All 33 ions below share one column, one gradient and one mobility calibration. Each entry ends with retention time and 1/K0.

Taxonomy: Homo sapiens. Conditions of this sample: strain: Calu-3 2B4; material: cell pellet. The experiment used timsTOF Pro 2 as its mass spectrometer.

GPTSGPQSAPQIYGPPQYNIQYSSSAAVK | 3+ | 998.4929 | 38.8 min | 1.068
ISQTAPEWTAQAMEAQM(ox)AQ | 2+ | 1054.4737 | 39.3 min | 1.211
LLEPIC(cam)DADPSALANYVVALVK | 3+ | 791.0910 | 57.3 min | 1.035
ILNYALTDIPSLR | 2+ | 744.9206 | 45.6 min | 1.051
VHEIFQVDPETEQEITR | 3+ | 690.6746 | 36.3 min | 0.890
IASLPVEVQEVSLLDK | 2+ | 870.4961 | 47.1 min | 1.121
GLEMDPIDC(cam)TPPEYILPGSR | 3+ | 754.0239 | 47.2 min | 0.896
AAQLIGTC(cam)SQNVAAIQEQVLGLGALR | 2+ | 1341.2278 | 51.1 min | 1.371
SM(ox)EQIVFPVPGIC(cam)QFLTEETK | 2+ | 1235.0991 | 53.9 min | 1.312
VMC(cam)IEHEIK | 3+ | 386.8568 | 19.8 min | 0.732
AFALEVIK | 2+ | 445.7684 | 37.3 min | 0.809
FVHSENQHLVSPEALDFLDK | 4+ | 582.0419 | 39.9 min | 0.888
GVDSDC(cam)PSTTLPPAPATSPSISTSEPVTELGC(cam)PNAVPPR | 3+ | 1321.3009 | 43.3 min | 1.238
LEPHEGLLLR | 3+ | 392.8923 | 26.8 min | 0.721
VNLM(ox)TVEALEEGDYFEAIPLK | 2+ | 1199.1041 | 52.5 min | 1.292
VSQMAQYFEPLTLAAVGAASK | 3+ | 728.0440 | 50.9 min | 1.019
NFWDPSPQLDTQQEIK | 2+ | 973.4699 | 41.0 min | 1.168
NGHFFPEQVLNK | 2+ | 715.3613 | 30.6 min | 0.978
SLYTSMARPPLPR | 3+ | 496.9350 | 32.4 min | 0.817
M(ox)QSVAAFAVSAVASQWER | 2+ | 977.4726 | 52.5 min | 1.165
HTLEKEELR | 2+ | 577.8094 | 15.0 min | 0.915
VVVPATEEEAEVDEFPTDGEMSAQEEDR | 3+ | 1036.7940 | 41.3 min | 1.063
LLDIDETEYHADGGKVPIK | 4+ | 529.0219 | 33.3 min | 0.868
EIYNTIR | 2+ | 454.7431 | 20.2 min | 0.793
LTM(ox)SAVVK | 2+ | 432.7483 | 30.2 min | 0.794
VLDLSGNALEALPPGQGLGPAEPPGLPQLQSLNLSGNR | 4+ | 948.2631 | 53.3 min | 1.112
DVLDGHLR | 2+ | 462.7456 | 21.5 min | 0.823
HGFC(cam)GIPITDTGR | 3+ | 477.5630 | 29.0 min | 0.815
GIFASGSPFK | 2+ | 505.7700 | 34.6 min | 0.829
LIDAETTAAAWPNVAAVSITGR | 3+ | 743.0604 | 47.3 min | 1.004
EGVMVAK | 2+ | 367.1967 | 12.1 min | 0.721
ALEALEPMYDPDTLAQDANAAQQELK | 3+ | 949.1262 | 49.3 min | 1.125
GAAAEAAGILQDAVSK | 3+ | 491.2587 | 39.5 min | 0.835